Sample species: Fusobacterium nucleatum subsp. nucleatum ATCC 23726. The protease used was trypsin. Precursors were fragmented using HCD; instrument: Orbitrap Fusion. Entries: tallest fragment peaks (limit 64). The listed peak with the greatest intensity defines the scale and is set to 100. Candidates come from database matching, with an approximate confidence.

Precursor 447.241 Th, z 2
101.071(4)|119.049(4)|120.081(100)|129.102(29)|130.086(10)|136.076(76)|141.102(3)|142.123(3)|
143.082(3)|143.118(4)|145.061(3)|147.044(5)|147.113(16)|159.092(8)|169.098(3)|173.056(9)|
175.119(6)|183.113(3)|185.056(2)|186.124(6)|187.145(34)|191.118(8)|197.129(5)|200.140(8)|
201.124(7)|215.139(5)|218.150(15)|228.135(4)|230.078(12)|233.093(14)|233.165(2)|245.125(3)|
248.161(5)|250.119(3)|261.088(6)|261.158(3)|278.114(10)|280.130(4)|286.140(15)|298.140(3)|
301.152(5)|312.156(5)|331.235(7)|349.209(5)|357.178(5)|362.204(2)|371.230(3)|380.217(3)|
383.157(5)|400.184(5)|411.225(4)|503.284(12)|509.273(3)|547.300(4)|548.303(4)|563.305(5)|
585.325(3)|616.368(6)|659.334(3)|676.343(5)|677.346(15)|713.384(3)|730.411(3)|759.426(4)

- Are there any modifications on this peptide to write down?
  No, none to report.

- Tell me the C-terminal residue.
  K (lysine).

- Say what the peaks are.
  147.113	y1
218.150	y2
331.235	y3
503.284	y5
616.368	y6
730.411	y7
278.114	b2
129.102	y1-18
130.086	y1-17
200.140	y2-18
201.124	y2-17
713.384	y7-17
261.088	b2-17
250.119	a2
286.140	IGD internal
357.178	GDIA internal
400.184	NIGD internal
136.076	immonium Y

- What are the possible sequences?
  YNIGDIAK
Match confidence: confident

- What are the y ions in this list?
  y1, y2, y3, y5, y6 and y7.

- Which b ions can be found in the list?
  b2.

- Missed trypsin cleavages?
  No.